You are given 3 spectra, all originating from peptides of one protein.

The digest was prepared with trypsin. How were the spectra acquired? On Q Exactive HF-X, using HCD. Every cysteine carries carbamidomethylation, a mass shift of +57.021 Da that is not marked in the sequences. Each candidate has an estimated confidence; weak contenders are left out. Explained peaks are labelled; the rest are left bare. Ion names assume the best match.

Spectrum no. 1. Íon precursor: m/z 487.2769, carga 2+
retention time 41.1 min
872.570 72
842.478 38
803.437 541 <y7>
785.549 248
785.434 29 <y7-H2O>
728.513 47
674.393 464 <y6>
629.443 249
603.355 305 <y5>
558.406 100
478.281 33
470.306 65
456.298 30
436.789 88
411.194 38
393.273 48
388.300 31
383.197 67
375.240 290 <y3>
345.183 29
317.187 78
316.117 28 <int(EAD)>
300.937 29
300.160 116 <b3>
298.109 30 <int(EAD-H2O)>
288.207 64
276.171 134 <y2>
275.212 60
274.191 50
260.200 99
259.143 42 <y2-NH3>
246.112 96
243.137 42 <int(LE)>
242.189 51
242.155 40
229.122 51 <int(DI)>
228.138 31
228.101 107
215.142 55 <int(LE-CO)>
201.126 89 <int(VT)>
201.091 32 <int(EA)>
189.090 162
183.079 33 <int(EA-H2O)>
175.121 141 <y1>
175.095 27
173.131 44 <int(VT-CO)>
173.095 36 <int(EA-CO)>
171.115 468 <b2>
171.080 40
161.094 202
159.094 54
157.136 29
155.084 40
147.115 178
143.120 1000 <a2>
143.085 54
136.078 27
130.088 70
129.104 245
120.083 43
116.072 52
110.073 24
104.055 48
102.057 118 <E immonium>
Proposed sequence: GLEADIVTR (prob. 99%)

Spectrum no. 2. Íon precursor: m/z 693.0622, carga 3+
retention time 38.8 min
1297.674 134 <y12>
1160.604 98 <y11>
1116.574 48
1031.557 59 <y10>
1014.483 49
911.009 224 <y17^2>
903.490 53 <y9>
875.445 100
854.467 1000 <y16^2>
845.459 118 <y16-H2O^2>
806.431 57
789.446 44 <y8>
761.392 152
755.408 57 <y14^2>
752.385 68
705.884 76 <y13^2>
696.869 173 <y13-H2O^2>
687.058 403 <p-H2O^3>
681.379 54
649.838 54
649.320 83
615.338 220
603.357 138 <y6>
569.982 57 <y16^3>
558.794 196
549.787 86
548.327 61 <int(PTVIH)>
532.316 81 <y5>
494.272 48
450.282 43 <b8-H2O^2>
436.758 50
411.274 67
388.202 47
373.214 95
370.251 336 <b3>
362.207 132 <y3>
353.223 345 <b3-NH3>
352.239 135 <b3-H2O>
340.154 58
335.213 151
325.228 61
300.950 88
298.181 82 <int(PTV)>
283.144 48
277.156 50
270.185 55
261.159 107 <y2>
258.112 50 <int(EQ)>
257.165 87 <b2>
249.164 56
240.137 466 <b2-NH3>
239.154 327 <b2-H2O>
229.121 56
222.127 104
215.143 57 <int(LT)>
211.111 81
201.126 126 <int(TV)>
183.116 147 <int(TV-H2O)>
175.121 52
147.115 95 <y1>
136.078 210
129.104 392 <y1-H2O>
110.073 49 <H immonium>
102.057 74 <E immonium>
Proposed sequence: QKIPTVIHEQNSVAGLTNK (prob. 99%)

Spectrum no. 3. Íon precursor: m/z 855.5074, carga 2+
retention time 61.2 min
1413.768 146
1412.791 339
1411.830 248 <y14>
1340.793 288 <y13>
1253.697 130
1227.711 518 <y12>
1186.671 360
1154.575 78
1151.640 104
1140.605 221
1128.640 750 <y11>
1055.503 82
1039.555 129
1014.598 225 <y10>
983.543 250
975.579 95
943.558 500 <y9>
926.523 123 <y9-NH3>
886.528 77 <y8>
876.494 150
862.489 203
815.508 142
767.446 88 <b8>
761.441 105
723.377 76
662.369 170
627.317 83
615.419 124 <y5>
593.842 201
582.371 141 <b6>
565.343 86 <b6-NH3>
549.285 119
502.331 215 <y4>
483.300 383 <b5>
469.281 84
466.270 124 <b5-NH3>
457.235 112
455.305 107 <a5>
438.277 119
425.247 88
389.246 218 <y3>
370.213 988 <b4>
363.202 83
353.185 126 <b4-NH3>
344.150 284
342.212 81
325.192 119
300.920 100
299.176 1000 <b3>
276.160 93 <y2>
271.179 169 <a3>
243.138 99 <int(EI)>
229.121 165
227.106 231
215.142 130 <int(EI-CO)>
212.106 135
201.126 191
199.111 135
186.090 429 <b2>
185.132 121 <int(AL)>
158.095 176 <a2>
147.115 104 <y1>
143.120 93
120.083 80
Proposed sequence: NALALVNAGAAEIILEK (prob. 99%)
Another precursor seems to contribute: FLHTLSNLGPAPEPNLTVLWSTR [z=3] - y3 363.202, y4 549.285, y5 662.369, y6 761.441, y7 862.489, y8 975.579, b9 983.543, b11 1151.640, y10 1186.671

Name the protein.
UDP-N-acetylglucosamine--N-acetylmuramyl-(pentapeptide) pyrophosphoryl-undecaprenol N-acetylglucosamine transferase (murG, A0A1D2JR26, Brochothrix thermosphacta).

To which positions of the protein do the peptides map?
GLEADIVTR (41-49), QKIPTVIHEQNSVAGLTNK (114-132), NALALVNAGAAEIILEK (298-314).

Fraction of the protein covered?
45 out of 363 residues (12%).